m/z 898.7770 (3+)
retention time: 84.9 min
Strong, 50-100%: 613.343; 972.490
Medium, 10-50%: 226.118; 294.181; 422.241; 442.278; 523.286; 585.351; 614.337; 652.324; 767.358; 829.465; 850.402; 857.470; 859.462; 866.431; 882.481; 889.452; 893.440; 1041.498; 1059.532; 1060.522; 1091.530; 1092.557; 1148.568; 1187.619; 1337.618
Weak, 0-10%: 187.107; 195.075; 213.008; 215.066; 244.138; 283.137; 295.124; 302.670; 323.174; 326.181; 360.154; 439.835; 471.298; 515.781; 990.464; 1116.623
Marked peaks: 294.181 is y2, 422.241 is y3, 523.286 is y4, 652.324 is y5, 767.358 is y6, 866.431 is y7, 1091.530 is y9, 1148.568 is y10, 244.138 is b2, 442.278 is b4, 613.343 is b6, 857.470 is b8, 972.490 is b9, 1059.532 is b10, 1187.619 is b11, 326.181 is b3-NH3, 1041.498 is b10-H2O, 585.351 is a6, 829.465 is a8, 226.118 is PQ internal, 360.154 is PFD internal
Likeliest peptide: SRVVGNPFDSKTEQGPQVDETQFK picked at isotope +1 (prob. 0.90)
Chemical formula: C116H181N33O41 | Theoretical neutral mass: 2692.3093 Da | Share of listed intensity explained: 67% | From protein: Aldehyde dehydrogenase, mitochondrial (ALDH2, P05091) | Residues: 345-368 | Species: Homo sapiens | Observed mass: 2693.309 Da (M+1 peak) | Residues the ladder does not order: S1-R2, G5-N6, P7-F8, T12-Q14, P16-Q17, F23-K24

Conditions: Organism: Homo sapiens. The peptides come from proteins digested with trypsin. Precursors were fragmented using HCD.